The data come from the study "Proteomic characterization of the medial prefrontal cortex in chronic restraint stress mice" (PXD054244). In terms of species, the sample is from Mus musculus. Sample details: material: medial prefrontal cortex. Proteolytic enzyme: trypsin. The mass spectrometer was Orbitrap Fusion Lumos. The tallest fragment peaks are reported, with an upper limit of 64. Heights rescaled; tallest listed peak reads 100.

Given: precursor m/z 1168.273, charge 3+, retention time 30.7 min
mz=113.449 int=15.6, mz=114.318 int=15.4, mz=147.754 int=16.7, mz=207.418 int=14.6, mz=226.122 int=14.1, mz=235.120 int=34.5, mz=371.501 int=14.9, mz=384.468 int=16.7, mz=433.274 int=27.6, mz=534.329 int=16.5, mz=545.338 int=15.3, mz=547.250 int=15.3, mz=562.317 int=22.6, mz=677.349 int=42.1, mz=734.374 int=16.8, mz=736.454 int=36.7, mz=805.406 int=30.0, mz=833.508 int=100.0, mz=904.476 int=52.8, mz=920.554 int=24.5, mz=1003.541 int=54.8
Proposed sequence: (+304.21)-QENGAVVPLQAGDGEEGPAPQPHSPPSTK(+304.21) (0.60)
Measured neutral mass: 3501.797 Da
Peak assignments: {"y4": 736.454, "y5 +P": 833.508, "b1 +(+304.21)-Q": 433.274, "b2 +E": 562.317}